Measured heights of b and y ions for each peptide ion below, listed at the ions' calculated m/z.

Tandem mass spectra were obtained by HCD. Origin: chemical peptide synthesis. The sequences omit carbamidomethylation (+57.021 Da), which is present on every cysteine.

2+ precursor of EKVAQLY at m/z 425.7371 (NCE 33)
182.0812	100.0 <y1>
258.1448	8.0 <b2>
295.1652	14.0 <y2>
357.2133	10.0 <b3>
428.2504	4.0 <b4>
556.3090	9.0 <b5>
669.3930	3.0 <b6>

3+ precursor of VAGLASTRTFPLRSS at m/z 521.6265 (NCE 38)
171.1128	26.0 <b2>
193.0819	3.0 <y2>
228.1343	12.0 <b3>
349.1830	2.0 <y3>
462.2671	1.0 <y4>
532.7960	3.0 <y9++>
559.3198	12.0 <y5>
576.3120	10.0 <y10++>
611.8306	33.0 <y11++>
668.3726	8.0 <y12++>
696.8834	100.0 <y13++>
706.3882	5.0 <y6>
732.4019	77.0 <y14++>
807.4359	7.0 <y7>

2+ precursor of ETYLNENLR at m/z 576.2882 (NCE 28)
175.1190	6.0 <y1>
231.0975	9.0 <b2>
288.2030	4.0 <y2>
379.7114	3.0 <y6++>
394.1609	6.0 <b3>
402.2459	12.0 <y3>
461.2431	10.0 <y7++>
511.7669	1.0 <y8++>
531.2885	24.0 <y4>
645.3315	100.0 <y5>
758.4155	48.0 <y6>
921.4789	31.0 <y7>
1022.5266	2.0 <y8>

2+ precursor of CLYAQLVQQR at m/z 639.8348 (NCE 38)
175.1190	30.0 <y1>
274.1220	72.0 <b2>
303.1775	12.0 <y2>
431.2361	30.0 <y3>
437.1853	38.0 <b3>
508.2224	5.0 <b4>
530.3045	35.0 <y4>
636.2810	2.0 <b5>
643.3886	42.0 <y5>
771.4471	48.0 <y6>
842.4843	79.0 <y7>
1005.5476	100.0 <y8>
1118.6317	3.0 <y9>

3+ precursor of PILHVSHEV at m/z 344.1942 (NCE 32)
118.0863	50.5 <y1>
211.1441	100.0 <b2>
231.1472	23.7 <b4++>
247.1288	6.2 <y2>
280.6814	6.2 <b5++>
324.2282	21.7 <b3>
354.1772	71.1 <y6++>
384.1878	61.9 <y3>
392.7269	10.3 <b7++>
410.7192	17.5 <y7++>
461.2871	44.3 <b4>
467.2613	4.1 <y8++>
471.2198	91.7 <y4>
560.3555	22.7 <b5>
570.2882	39.2 <y5>
647.3875	26.8 <b6>
707.3471	35.1 <y6>
820.4312	5.2 <y7>

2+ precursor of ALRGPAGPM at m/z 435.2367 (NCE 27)
150.0583	2.0 <y1>
185.1284	1.0 <b2>
247.1111	47.0 <y2>
304.1326	14.0 <y3>
312.1848	4.0 <b7++>
341.2296	5.0 <b3>
360.7112	13.0 <b8++>
398.2510	2.0 <b4>
495.3038	2.0 <b5>
529.2439	2.0 <y6>
566.3409	26.0 <b6>
623.3624	100.0 <b7>
685.3450	9.0 <y7>
798.4291	1.0 <y8>

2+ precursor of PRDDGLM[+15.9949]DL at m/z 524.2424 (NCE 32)
132.1019	22.0 <y1>
247.1288	32.0 <y2>
254.1611	6.0 <b2>
327.6639	6.0 <b6++>
369.1881	12.0 <b3>
394.1642	9.0 <y3>
401.1816	14.0 <b7++>
458.6951	14.0 <b8++>
484.2150	17.0 <b4>
541.2365	26.0 <b5>
654.3206	100.0 <b6>
801.3560	35.0 <b7>
916.3829	30.0 <b8>

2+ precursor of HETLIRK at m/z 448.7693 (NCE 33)
147.1128	11.0 <y1>
267.1088	62.0 <b2>
303.2139	5.0 <y2>
368.1565	4.0 <b3>
375.7165	15.0 <b6++>
416.2980	5.0 <y3>
481.2405	4.0 <b4>
529.3820	10.0 <y4>
594.3246	3.0 <b5>
630.4297	98.0 <y5>
759.4723	100.0 <y6>

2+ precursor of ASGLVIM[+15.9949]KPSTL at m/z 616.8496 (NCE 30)
132.1019	13.0 <y1>
159.0764	11.0 <b2>
216.0979	17.0 <b3>
233.1496	6.0 <y2>
329.1819	75.0 <b4>
403.2280	11.0 <y7++>
417.2344	23.0 <y4>
428.2504	38.0 <b5>
452.7622	8.0 <y8++>
541.3344	6.0 <b6>
545.3293	37.0 <y5>
688.3698	12.0 <b7>
692.3647	54.0 <y6>
805.4488	100.0 <y7>
904.5172	66.0 <y8>
1074.6228	9.0 <y10>

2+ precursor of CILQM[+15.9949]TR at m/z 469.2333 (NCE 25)
175.1190	2.0 <y1>
274.1220	36.0 <b2>
276.1666	4.0 <y2>
332.6760	5.0 <y5++>
387.2061	7.0 <b3>
423.2020	9.0 <y3>
515.2646	1.0 <b4>
551.2606	32.0 <y4>
664.3447	100.0 <y5>
777.4287	5.0 <y6>

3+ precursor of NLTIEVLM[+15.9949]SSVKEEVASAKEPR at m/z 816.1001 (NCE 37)
175.1190	35.0 <y1>
228.1343	62.0 <b2>
272.1717	100.0 <y2>
329.1819	23.0 <b3>
401.2143	6.0 <y3>
442.2660	9.0 <b4>
529.3093	8.0 <y4>
571.3086	9.0 <b5>
600.3464	12.0 <y5>
622.3357	11.0 <y11++>
687.3784	23.0 <y6>
715.3859	10.0 <y13++>
758.4155	30.0 <y7>
758.9019	12.0 <y14++>
832.4196	8.0 <y15++>
857.4839	47.0 <y8>
888.9617	18.0 <y16++>
938.4958	12.0 <y17++>
986.5266	27.0 <y9>
1003.0172	11.0 <y18++>
1110.0830	9.0 <y20++>
1115.5691	41.0 <y10>
1243.6641	34.0 <y11>
1342.7325	11.0 <y12>
1429.7645	9.0 <y13>
1516.7965	17.0 <y14>

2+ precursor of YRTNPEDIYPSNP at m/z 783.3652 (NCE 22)
116.0706	19.0 <y1>
230.1135	13.0 <y2>
317.1456	2.0 <y3>
320.1717	1.0 <b2>
414.1983	92.0 <y4>
438.6960	1.0 <b7++>
495.2380	6.0 <b8++>
535.2623	5.0 <b4>
576.7697	11.0 <b9++>
577.2617	26.0 <y5>
625.2960	7.0 <b10++>
668.8120	3.0 <b11++>
690.3457	1.0 <y6>
725.8335	29.0 <b12++>
761.3577	5.0 <b6>
876.3846	7.0 <b7>
989.4687	31.0 <b8>
1031.4680	2.0 <y9>
1152.5320	100.0 <b9>
1336.6168	9.0 <b11>
1450.6598	12.0 <b12>